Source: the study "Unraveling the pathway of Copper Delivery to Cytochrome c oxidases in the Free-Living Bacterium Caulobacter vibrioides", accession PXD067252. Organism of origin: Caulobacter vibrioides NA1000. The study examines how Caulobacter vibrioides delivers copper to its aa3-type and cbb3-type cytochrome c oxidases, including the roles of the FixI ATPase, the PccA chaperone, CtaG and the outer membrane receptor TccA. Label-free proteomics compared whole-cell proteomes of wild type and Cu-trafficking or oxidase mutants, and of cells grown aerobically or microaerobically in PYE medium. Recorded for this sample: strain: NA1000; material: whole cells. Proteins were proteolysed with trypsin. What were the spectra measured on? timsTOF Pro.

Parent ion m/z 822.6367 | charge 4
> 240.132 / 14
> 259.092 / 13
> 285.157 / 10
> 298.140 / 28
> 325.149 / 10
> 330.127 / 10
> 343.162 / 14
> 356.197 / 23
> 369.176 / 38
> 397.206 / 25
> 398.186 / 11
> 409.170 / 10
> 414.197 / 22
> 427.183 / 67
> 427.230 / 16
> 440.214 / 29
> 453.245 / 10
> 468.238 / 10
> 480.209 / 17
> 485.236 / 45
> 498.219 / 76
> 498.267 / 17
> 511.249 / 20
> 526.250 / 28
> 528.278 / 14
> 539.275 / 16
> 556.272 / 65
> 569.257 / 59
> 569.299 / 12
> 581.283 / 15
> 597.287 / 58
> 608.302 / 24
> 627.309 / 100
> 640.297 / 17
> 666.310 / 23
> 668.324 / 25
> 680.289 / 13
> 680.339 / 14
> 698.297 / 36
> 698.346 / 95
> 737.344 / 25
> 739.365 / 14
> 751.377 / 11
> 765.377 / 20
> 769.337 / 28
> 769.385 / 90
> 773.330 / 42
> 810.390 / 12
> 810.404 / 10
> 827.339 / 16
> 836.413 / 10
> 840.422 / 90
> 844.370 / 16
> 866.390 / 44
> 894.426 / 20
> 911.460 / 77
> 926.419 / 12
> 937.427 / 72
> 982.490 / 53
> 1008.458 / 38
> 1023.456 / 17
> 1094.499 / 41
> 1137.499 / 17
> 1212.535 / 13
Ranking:
#1 AAAAEAAAAAAAAPAVEEAPAEEAPAAEAPAEEAAEG (90%)
Calculated monoisotopic mass: 3286.5113 Da; Intensity explained: 62%; Backbone bonds with an ion: 13 of 36; Protein: Small ribosomal subunit protein bS16 (rpsP, B8GVS9); Protein positions: 129-165; Protein's organism: Caulobacter vibrioides; Order not fixed by the main ion series: P14-A24, P25-E28, P30-G37
Peak assignments: 240.132 int(AAP) | 285.157 b4 | 298.140 int(EAP) | 330.127 int(EEA) | 343.162 int(AAAE) | 369.176 int(EAPA) | 397.206 int(PAVE) | 414.197 b5 | 427.183 int(EEAP) | 440.214 int(PAAEA) | 485.236 b6 | 498.219 int(PAEEA) | 526.250 int(PAVEE) | 528.278 a7 | 556.272 b7 | 569.257 int(PAEEAA) | 597.287 int(PAVEEA) | 627.309 b8 | 680.339 b9-H2O | 698.346 b9 | 751.377 b10-H2O | 769.385 b10 | 773.330 y8 | 840.422 b11 | 844.370 y9 | 911.460 b12 | 982.490 b13 | 1212.535 y13